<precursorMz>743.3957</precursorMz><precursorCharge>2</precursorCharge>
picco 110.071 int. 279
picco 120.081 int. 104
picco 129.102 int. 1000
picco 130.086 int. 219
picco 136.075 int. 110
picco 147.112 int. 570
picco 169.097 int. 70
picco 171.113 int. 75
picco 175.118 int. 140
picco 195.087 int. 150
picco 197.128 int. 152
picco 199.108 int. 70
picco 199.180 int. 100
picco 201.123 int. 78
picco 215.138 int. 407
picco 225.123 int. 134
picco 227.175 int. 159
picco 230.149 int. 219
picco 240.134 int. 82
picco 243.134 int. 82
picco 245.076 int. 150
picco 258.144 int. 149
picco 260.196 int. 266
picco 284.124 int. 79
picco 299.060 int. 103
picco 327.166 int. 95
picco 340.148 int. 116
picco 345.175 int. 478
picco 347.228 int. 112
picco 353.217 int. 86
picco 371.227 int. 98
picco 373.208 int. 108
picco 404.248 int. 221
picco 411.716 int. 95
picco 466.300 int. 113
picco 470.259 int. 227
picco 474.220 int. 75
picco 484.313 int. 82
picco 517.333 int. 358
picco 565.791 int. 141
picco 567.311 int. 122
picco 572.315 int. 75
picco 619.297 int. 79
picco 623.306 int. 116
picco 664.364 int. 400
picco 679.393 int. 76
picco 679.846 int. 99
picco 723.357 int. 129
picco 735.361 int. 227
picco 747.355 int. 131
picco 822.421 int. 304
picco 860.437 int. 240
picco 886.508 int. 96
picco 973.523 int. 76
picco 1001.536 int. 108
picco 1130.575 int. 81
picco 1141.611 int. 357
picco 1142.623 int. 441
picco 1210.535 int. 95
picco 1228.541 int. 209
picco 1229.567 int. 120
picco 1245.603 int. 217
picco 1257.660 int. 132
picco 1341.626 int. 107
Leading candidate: KTDPAILQAMNQR - near certain
Modified residues: none | Monoisotopic mass: 1484.7769 Da | Precursor mass error: -0.1 ppm | Explained intensity: 20% | Backbone bonds with an ion: 7 of 12 | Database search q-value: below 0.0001 | Protein: N-acetylglucosamine-6-sulfatase (gnsb, A0A671YUG8) | Residues: 468-480 | Species: Sparus aurata | Order not shown by the fragments: K1-T2, P4-A5, A9-Q12
Peak identities: [(175.12, "y1"), (619.30, "y5"), (747.36, "y6"), (860.44, "y7"), (973.52, "y8"), (1141.61, "y10"), (230.15, "b2"), (345.18, "b3"), (327.17, "b3-H2O"), (1142.62, "y10 M+1")]
Probably mixed in: ELDEDNIRNELK/2 at m/z 744.37, with y1 147.11, b2 243.13, y2 260.20, y7 886.51, y8 1001.54, y9 1130.58, b10 1228.54, y10 1245.60, b11 1341.63

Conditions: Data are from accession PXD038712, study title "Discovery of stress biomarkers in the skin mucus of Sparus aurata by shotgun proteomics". The sample was prepared from Sparus aurata. Recorded for this sample: material: skin mucus; treatment: hypoxia. Digestion protease: trypsin. Analysis was carried out on Q Exactive.